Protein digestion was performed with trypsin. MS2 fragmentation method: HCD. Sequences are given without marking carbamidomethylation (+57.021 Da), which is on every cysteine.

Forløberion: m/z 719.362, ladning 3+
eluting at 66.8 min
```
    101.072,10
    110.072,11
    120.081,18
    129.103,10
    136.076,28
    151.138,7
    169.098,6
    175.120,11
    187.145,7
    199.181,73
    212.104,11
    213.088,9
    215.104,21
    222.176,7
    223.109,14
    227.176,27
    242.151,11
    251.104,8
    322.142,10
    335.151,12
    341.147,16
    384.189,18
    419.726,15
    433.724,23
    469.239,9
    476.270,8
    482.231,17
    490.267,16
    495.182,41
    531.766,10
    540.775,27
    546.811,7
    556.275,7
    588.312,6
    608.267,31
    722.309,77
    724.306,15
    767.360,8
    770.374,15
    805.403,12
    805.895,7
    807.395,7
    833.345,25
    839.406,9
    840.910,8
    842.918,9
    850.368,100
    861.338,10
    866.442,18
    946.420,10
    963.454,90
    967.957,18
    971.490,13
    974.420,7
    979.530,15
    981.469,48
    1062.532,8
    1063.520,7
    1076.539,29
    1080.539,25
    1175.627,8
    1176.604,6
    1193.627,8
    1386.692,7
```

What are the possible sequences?
[Acetyl]-ATPDQKSPNVLLQNLCCR (confident)

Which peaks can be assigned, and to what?
* 101.072 = immonium Q
* 175.120 = y1
* 199.181 = LL-CO internal
* 212.104 = PN internal
* 213.088 = PD internal
* 215.104 = b2
* 227.176 = LL internal
* 242.151 = LQ internal
* 335.151 = y2
* 341.147 = PDQ internal
* 469.239 = PDQK internal
* 482.231 = y7++
* 495.182 = y3
* 531.766 = b10-H2O++
* 540.775 = b10++
* 556.275 = PDQKS internal
* 588.312 = y9++
* 608.267 = y4
* 722.309 = y5
* 770.374 = b7
* 833.345 = y6-NH3
* 850.368 = y6
* 946.420 = y7-NH3
* 963.454 = y7
* 971.490 = y16++
* 981.469 = b9
* 1062.532 = b10-H2O
* 1063.520 = b10-NH3
* 1076.539 = y8
* 1080.539 = b10
* 1176.604 = b11-NH3
* 1193.627 = b11

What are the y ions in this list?
y1, y2, y3, y4, y5, y6, y7, y8, y9 and y16.

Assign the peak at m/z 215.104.
The ion observed at m/z 215.104 is b2. It represents the first 2 residues (AT), charge 1+.

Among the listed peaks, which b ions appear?
b2, b7, b9, b10 and b11.

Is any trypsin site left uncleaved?
1, after K6.